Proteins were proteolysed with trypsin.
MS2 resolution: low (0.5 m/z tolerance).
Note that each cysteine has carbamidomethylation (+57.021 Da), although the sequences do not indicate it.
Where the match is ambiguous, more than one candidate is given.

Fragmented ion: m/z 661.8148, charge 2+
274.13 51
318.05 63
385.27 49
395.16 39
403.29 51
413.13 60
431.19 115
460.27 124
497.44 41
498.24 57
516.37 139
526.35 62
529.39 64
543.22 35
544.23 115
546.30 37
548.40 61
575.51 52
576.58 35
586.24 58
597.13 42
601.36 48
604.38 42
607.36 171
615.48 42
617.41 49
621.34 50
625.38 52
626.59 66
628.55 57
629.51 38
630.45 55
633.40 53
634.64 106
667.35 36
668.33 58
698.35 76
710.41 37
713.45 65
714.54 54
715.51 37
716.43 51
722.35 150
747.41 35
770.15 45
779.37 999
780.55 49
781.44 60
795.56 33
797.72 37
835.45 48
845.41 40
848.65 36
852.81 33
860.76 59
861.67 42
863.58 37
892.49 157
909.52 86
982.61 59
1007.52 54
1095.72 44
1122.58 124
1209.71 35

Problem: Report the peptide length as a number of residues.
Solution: 12 amino acid residues.

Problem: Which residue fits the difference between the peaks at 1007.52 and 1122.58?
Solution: Delta = 115.06; match: aspartate (D) (residue mass 115.03).

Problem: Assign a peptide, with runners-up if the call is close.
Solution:
1. LSDDIGDFGEVR (confident)

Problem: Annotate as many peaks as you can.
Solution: y7+ at 779.37, y5+ at 607.36, y8+ at 892.49, y6+ at 722.35, a5+ at 516.37, y10+ at 1122.58, y4+ at 460.27, b4+ at 431.19, b5+ at 544.23, b7-H2O+ at 698.35, b5-H2O+ at 526.35, b4-H2O+ at 413.13, y9+ at 1007.52, y2+ at 274.13, b7+ at 716.43, y3-H2O+ at 385.27, y7+ isotope at 780.55, b6+ at 601.36, b8-H2O+ at 845.41

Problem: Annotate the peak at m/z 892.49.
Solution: m/z 892.49 is due to y8+, that is, the last 8 residues (IGDFGEVR), charge 1+.